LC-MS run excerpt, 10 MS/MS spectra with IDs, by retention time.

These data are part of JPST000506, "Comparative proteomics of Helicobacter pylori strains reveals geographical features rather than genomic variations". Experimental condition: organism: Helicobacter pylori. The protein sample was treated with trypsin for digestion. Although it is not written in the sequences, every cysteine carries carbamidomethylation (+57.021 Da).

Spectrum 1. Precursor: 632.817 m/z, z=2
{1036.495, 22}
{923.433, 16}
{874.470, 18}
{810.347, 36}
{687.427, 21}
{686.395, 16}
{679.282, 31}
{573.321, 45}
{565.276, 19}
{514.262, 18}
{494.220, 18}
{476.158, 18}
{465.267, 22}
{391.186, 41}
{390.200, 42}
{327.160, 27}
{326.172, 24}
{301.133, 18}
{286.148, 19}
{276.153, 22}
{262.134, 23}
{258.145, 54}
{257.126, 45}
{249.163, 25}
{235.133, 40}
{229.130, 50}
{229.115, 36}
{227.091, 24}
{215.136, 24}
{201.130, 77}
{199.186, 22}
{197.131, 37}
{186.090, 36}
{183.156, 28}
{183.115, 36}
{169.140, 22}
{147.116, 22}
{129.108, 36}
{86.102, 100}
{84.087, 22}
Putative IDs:
1. EVIIMGGASMEK, probability 0.99
Modified residues: none
Peak annotations: y1 (147.116), internal-GGA (186.090), a2 (201.130), b2 (229.115), y2-H2O (258.145), y2 (276.153), y4 (494.220), y5 (565.276), y7 (679.282), y8 (810.347), y9 (923.433), y10 (1036.495)

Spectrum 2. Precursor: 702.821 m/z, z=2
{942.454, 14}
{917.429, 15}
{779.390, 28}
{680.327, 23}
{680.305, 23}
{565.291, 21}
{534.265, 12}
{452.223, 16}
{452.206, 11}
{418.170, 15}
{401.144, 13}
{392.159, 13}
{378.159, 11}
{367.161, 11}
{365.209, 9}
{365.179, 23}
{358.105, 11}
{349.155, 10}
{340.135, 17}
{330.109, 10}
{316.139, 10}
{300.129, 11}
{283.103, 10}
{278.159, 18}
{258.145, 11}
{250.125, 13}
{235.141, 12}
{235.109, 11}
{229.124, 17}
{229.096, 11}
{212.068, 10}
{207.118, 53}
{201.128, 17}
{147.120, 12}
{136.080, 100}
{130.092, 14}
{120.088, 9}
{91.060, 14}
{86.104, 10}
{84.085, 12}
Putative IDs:
1. YANNYVDLSSMK, probability 0.99
Modified residues: none
Peak annotations: a1 (136.080), a2 (207.118), internal-NN (229.096), b2 (235.109), y2 (278.159), internal-ANN (300.129), b3 (349.155), y3 (365.179), internal-YVD (378.159), internal-NNY (392.159), y4 (452.223), y5 (565.291), y6 (680.327), y7 (779.390), y8 (942.454)

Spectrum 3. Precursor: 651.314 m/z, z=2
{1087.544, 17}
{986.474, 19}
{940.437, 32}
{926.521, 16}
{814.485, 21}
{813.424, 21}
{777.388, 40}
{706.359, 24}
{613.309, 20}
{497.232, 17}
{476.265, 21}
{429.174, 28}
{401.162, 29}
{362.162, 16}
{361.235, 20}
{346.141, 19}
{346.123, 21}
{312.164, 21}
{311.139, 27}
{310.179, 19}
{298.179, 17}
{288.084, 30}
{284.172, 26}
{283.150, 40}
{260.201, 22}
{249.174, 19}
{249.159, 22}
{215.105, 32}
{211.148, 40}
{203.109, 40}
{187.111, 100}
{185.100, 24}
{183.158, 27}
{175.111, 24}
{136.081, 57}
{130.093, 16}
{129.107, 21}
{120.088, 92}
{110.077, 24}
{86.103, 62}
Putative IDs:
1. DVFYATEDTLK, probability 0.99
Modified residues: none
Peak annotations: a2 (187.111), b2 (215.105), y2 (260.201), internal-TED (346.123), y3 (361.235), b3 (362.162), y4 (476.265), y6 (706.359), y7 (777.388), y8 (940.437), y9 (1087.544)

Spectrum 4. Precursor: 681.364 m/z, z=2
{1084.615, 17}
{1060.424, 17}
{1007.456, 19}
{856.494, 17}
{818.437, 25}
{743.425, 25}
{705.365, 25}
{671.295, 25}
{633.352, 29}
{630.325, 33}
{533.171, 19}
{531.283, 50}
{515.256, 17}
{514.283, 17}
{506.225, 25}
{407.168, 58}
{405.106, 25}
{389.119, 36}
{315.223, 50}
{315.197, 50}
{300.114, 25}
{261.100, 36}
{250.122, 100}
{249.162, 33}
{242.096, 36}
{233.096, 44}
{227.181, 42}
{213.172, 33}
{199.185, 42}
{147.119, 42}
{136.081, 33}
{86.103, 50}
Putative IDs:
1. NYEVLIATDPVK, probability 0.90
Modified residues: none
Peak annotations: a2 (250.122), b3 (407.168), b4 (506.225), y6 (630.325), y7 (743.425), y8 (856.494), y10 (1084.615)

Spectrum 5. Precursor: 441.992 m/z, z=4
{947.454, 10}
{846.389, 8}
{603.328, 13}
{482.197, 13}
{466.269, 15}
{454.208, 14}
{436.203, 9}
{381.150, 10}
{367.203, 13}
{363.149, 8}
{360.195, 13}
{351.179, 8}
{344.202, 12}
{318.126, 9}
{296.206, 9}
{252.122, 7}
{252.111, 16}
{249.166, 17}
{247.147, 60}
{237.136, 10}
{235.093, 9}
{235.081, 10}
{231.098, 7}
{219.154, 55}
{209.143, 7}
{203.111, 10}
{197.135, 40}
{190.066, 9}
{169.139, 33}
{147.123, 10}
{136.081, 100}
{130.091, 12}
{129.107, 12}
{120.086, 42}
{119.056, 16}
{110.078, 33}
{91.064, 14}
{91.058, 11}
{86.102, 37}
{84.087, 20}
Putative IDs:
1. VFVPVYITENHVGYK, probability 0.90
Modified residues: none
Peak annotations: y1-NH3 (130.091), a2 (219.154), b2 (247.147), internal-FVP (344.202), internal-NHV (351.179), internal-PVY (360.195), internal-ENH-H2O (363.149), y3 (367.203), internal-ENH (381.150), y4 (466.269), internal-TENH (482.197), y5 (603.328), y7 (846.389), y8 (947.454)

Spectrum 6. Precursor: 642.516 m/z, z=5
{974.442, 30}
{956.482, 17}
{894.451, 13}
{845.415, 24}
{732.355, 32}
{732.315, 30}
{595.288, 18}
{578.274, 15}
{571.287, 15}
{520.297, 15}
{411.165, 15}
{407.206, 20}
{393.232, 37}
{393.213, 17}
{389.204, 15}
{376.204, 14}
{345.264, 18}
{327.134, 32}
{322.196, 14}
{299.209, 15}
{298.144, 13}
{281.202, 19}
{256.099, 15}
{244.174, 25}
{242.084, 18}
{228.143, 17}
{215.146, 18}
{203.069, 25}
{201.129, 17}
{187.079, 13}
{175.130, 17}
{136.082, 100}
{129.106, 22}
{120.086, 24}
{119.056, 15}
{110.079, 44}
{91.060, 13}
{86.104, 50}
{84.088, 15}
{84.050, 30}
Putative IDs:
1. GKLPAHTLSQSYSLEYGSDSIEIHSDAFR, probability 0.90
Modified residues: none
Peak annotations: b3-H2O (281.202), y5(2+) (298.144), b3 (299.209), y2 (322.196), y3-NH3 (376.204), y3 (393.232), internal-PAHT (407.206), internal-HSDA (411.165), internal-PAHTL (520.297), y5-NH3 (578.274), y5 (595.288), y6 (732.355), y7 (845.415), y8-H2O (956.482), y8 (974.442)

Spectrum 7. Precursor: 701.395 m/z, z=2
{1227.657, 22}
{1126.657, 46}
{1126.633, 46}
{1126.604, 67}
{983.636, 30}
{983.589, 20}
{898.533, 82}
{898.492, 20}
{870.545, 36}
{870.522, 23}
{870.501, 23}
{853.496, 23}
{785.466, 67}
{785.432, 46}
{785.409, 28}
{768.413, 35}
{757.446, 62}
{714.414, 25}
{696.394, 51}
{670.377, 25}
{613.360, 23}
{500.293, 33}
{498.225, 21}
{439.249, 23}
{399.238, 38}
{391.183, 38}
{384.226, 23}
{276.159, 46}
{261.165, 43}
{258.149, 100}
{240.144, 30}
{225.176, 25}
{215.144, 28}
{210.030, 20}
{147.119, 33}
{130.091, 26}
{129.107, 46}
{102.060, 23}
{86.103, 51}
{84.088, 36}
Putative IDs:
1. RIETITALLDEK, probability 0.99
Modified residues: none
Peak annotations: y1-H2O (129.107), y1-NH3 (130.091), y1 (147.119), internal-TI (215.144), y2-H2O (258.149), y2 (276.159), b7-H2O(2+) (384.226), y3 (391.183), b3 (399.238), b4 (500.293), b5 (613.360), y6-H2O (670.377), b6-H2O (696.394), b6 (714.414), b7-NH3 (768.413), b7 (785.466), a8 (870.545), b8 (898.533), b10 (1126.657), y11-H2O (1227.657)

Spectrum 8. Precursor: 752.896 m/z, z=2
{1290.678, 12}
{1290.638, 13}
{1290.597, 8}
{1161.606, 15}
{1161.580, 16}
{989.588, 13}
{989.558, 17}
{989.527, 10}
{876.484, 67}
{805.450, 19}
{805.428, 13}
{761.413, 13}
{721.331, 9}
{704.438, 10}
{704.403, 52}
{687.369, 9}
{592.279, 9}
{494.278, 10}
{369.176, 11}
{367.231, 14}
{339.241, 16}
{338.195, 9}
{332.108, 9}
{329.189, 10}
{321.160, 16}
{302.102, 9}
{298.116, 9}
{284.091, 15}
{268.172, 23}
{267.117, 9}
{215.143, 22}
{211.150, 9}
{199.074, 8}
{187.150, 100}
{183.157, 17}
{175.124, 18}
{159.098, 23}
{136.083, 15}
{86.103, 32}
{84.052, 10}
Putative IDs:
1. TLEGDLATPIGVYR, probability 0.99
Modified residues: none
Peak annotations: y1 (175.124), a2 (187.150), internal-PI (211.150), b2 (215.143), internal-PIG (268.172), internal-EGD-H2O (284.091), internal-EGD (302.102), y2-NH3 (321.160), y2 (338.195), y4 (494.278), y6-NH3 (687.369), y6 (704.403), y7 (805.450), y8 (876.484), y9 (989.588), y11 (1161.606), y12 (1290.678)

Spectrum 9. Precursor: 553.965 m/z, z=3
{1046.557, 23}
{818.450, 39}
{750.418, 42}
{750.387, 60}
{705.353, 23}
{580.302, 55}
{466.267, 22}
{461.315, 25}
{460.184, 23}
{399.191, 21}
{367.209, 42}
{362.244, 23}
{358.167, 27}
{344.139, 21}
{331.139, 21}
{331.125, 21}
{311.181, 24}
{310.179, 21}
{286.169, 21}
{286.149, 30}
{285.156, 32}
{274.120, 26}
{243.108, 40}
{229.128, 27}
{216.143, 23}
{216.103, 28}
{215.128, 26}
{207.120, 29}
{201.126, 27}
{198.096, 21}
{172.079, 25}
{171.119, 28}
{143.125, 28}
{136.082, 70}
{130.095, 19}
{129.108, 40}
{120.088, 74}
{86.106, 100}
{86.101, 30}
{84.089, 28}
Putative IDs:
1. IDGISQDILEDVSKK, probability 0.99
Modified residues: none
Peak annotations: a2 (201.126), b3 (286.149), y3 (362.244), y4 (461.315), y8(2+) (466.267), y6 (705.353), y7 (818.450), y9 (1046.557)

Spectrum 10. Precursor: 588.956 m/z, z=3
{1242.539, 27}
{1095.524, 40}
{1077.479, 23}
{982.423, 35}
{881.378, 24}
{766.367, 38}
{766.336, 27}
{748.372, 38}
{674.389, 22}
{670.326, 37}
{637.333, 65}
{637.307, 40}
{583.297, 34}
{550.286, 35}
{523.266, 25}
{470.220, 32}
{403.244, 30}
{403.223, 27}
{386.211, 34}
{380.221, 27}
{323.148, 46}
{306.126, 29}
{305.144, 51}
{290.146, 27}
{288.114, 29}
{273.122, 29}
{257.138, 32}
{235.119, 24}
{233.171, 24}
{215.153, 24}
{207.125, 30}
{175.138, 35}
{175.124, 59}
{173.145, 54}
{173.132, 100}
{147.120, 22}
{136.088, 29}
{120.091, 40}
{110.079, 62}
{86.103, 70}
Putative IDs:
1. SLGQHFLTDESFLDR, probability 0.99
Modified residues: none
Peak annotations: a2 (173.132), y1 (175.124), y2-NH3 (273.122), y2 (290.146), internal-GQH (323.148), b4 (386.211), y3 (403.223), b5 (523.266), y4 (550.286), precursor-NH3(3+) (583.297), y5 (637.333), b6 (670.326), y6-H2O (748.372), y6 (766.367), y7 (881.378), y8 (982.423), y9-H2O (1077.479), y9 (1095.524)